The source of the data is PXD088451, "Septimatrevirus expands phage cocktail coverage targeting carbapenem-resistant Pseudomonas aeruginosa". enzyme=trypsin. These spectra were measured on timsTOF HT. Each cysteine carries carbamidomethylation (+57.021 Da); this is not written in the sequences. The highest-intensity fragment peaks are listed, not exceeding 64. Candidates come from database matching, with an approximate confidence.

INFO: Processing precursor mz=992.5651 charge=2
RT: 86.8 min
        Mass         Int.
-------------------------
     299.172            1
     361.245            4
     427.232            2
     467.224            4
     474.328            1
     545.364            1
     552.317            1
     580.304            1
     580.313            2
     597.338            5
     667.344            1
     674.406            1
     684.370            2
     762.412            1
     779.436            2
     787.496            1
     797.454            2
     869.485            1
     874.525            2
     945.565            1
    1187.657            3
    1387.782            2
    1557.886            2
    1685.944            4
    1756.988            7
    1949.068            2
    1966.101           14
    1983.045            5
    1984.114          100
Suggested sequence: QVAQGLSINQASLEAILTK
Confidence: 0.99
Cleavages seen: 13 of 18; Precursor neutral mass: 1983.116 Da; Order taken from the database: Q1-V2, G5-L6, N9-Q10, L17-K19
Ion assignments:
b3	299.17
y3	361.25
b4	427.23
b5-NH3	467.22
y4	474.33
y5	545.36
b6-NH3	580.31
b6	597.34
b7-NH3	667.34
y6	674.41
b7	684.37
y15 2+	779.44
y7	787.50
b8	797.45
y8	874.53
y9	945.57
y11	1187.66
y13	1387.78
y15	1557.89
y16	1685.94
y17	1756.99
parent	1984.11